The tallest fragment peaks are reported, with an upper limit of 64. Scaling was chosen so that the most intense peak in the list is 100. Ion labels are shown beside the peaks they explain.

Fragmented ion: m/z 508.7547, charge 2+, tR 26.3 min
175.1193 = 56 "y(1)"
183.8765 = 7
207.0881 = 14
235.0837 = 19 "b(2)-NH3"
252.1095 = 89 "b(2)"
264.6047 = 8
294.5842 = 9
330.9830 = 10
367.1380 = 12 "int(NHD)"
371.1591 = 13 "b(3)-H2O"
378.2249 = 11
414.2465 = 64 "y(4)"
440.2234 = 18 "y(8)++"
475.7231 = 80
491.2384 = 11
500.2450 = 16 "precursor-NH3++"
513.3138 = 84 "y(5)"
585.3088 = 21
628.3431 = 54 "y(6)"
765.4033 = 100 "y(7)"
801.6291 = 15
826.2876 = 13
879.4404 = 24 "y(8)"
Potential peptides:
#1 HNHDVPAAR (confidence 99%)
Modified residues: none; Chemical formula: C42H65N17O13; Error: +0.1 ppm; Matched intensity: 73%; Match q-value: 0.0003

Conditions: Species: Arabidopsis thaliana. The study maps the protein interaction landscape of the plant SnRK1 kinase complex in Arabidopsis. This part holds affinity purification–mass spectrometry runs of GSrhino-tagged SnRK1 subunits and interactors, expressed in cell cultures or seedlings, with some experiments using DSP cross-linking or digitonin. GSrhino tag affinity purification on IgG magnetic beads from total protein extracts (some with DSP cross-linking or digitonin, or TAP), on-bead or in-solution Trypsin/Lys-C digestion, label-free LC-MS/MS on LTQ Orbitrap Velos or Q Exactive. Protein cleavage by trypsin.